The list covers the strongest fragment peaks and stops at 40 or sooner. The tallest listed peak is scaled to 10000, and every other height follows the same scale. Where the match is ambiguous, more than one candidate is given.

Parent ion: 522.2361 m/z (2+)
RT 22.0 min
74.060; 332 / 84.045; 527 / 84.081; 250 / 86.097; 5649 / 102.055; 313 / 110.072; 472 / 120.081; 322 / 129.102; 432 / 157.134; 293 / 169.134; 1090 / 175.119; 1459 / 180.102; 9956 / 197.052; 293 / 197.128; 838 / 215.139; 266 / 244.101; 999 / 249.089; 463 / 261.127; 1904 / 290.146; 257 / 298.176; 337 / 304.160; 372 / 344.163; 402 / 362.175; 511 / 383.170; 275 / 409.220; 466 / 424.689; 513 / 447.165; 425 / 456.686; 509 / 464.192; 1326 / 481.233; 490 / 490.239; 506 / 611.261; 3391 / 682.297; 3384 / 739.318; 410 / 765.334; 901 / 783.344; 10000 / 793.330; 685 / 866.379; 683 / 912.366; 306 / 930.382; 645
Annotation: 74.060 (immonium T), 84.045 (immonium E-H2O), 86.097 (immonium L/I), 102.055 (immonium E), 120.081 (immonium F), 175.119 (y1), 197.128 (b2-CH4SO), 249.089 (M[Oxidation]T internal), 261.127 (b2), 298.176 (b3-CH4SO), 304.160 (y2), 344.163 (b3-H2O), 362.175 (b3), 383.170 (y6-H2O++), 447.165 (y3-NH3), 456.686 (y7-H2O++), 464.192 (y3), 490.239 (p-CH4SO++), 611.261 (y4), 682.297 (y5), 765.334 (y6-H2O), 783.344 (y6), 866.379 (y7-CH4SO), 912.366 (y7-H2O), 930.382 (y7)
Putative IDs: {"LM[Oxidation]TAFC[Carbamidomethyl]ER": "99%"}
Elemental formula: C43H70N12O14S2
Matched intensity: 68%
Bond coverage: 7 of 7
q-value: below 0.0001
Protein match: Ubiquitin-like domain-containing protein (SMACR_08473, A0A8S8ZGP5)
Organism: Sordaria macrospora
Order not fixed by the main ion series: none

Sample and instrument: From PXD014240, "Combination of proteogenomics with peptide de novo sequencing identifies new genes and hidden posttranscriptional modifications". Source species: Sordaria macrospora. Sample conditions: strain: R19027 (wild type); genotype: wild type; genome: PRJNA391581; material: mycelium; time: 7 days; medium: BMM liquid medium; method: trypsin digestion, pH 8. The proteins underwent trypsin digestion.